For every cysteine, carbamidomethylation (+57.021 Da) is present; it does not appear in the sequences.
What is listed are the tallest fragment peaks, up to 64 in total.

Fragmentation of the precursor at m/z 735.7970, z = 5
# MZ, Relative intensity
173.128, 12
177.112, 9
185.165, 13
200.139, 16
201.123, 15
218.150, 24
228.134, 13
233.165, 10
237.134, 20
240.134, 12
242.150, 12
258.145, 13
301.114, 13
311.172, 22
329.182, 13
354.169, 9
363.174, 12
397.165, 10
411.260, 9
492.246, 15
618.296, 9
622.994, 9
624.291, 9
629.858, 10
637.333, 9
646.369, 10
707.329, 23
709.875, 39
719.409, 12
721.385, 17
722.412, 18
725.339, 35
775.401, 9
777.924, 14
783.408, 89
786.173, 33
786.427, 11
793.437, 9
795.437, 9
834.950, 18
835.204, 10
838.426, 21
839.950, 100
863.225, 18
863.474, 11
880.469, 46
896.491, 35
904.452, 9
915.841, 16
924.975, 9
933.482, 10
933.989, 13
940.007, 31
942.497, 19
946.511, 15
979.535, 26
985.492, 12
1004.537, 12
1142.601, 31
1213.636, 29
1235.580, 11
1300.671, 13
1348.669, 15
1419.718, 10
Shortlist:
1) VHCLNTLFSKLQINQSIIFCNSTQRVELLAK (near certain)
Monoisotopic mass: 3673.9436 Da; Precursor error: +1.4 ppm; Explained intensity: 57%; Backbone bonds with an ion: 16 of 30; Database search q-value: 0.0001; Organism: Drosophila melanogaster; Observed mass: 3673.949 Da; Stretches of unproven order: V1-H2, L4-N5, S9-Q12, N21-L29, A30-K31
Ions assigned: 218.150 y2 +AK; 629.858 y11^2; 709.875 y12^2 +C; 783.408 y13^2 +F; 839.950 y14^2 +I; 896.491 y15^2 +I; 940.007 y16^2 +S; 946.511 y24^3; 237.134 b2 +VH; 397.165 b3 +C; 624.291 b5 +LN; 725.339 b6 +T; 363.174 b6^2; 838.426 b7 +L; 985.492 b8 +F; 721.385 b12^2; 777.924 b13^2 +I; 834.950 b14^2 +N; 942.497 b16^2 +QS; 200.139 y2-18; 201.123 y2-17; 707.329 b6-18; 354.169 b6-18^2; 933.482 b16-18^2; 228.134 internal LN; 242.150 internal LQ; 311.172 internal LNT-18; 329.182 internal LNT; 933.989 b16-18^2+i

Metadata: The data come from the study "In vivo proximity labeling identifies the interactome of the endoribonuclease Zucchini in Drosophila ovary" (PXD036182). The sample is from Drosophila melanogaster. The sample: material: ovary; genotype: transgenic Zucchini-TurboID; treatment: bait: Zucchini-TurboID; extract: streptavidin-enriched biotinylated peptides. The digestion used trypsin. MS2 spectra: HCD, acquired on Orbitrap Eclipse.